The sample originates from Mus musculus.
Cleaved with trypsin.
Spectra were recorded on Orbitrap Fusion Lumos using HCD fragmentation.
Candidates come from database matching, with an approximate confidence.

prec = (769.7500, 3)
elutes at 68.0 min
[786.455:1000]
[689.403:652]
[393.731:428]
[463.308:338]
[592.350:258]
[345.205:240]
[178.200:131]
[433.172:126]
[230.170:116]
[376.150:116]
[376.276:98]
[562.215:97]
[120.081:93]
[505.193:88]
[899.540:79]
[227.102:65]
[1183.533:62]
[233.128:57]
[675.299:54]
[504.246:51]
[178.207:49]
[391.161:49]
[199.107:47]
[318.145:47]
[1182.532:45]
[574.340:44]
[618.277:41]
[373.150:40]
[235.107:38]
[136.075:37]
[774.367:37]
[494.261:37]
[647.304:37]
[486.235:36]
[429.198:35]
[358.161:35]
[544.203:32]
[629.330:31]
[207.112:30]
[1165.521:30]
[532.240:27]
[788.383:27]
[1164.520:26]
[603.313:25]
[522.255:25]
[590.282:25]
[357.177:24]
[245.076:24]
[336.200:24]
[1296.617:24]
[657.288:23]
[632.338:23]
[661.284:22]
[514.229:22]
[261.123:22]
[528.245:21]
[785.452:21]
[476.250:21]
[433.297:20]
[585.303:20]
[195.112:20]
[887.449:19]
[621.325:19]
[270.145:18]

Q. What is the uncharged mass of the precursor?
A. Subtract 1.00728 from the m/z and multiply the result by 3: 2306.228 Da.

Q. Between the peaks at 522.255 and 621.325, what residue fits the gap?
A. Here the gap is 99.070, a match for valine (V) with its residue mass of 99.068.

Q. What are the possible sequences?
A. FSSSIVGPYDEIILPPESK[TMT6plex] 99%

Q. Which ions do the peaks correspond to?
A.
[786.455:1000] y5
[689.403:652] y4
[393.731:428] y5 2+
[463.308:338] y2
[592.350:258] y3
[345.205:240] y4 2+
[178.200:131] unknown
[433.172:126] internal-GPYD
[230.170:116] tag ion
[376.150:116] internal-PYD
[376.276:98] y1
[562.215:97] unknown
[120.081:93] immonium F
[505.193:88] internal-PYDE
[899.540:79] y6
[227.102:65] internal-PE
[1183.533:62] b11 iso1
[233.128:57] internal-PY-CO
[675.299:54] unknown
[504.246:51] b5-H2O
[178.207:49] unknown
[391.161:49] b4-H2O
[199.107:47] internal-PE-CO
[318.145:47] internal-GPY
[1182.532:45] b11
[574.340:44] y3-H2O
[618.277:41] internal-PYDEI
[373.150:40] unknown
[235.107:38] b2
[136.075:37] immonium Y
[774.367:37] unknown
[494.261:37] a5
[647.304:37] unknown
[486.235:36] unknown
[429.198:35] unknown
[358.161:35] internal-DEI
[544.203:32] unknown
[629.330:31] unknown
[207.112:30] a2
[1165.521:30] b11-H2O iso1
[532.240:27] unknown
[788.383:27] unknown
[1164.520:26] b11-H2O
[603.313:25] b6-H2O
[522.255:25] b5
[590.282:25] unknown
[357.177:24] unknown
[245.076:24] internal-DE
[336.200:24] y4-H2O 2+
[1296.617:24] unknown
[657.288:23] unknown
[632.338:23] unknown
[661.284:22] unknown
[514.229:22] unknown
[261.123:22] internal-PY
[528.245:21] unknown
[785.452:21] unknown
[476.250:21] unknown
[433.297:20] unknown
[585.303:20] unknown
[195.112:20] internal-PP
[887.449:19] unknown
[621.325:19] b6
[270.145:18] unknown